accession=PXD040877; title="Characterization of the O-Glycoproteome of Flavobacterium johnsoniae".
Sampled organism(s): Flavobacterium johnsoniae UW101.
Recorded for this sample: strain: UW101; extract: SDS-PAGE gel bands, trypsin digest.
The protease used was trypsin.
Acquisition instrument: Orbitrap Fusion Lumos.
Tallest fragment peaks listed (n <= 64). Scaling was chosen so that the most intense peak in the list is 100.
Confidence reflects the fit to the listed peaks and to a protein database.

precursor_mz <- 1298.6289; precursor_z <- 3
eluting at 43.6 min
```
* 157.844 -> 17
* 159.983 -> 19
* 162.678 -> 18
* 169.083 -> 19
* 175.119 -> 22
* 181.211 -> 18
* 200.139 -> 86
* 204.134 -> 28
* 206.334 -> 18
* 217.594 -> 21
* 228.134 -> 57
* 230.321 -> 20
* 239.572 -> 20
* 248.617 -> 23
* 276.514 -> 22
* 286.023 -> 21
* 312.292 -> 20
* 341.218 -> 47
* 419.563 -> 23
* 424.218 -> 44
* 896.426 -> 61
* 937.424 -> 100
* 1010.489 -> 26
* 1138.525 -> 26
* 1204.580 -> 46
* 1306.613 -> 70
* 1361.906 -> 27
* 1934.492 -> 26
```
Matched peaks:
204.134	y2 +GK
424.218	y4 +YG
896.426	y8
1138.525	y11 +AGN
1306.613	y13 +PA
228.134	b2 +NI
341.218	b3 +L
200.139	a2
Suggested sequence: NILAKLNYVNQNYKDYSQFVGDPAAGNPNNFYGGK, about even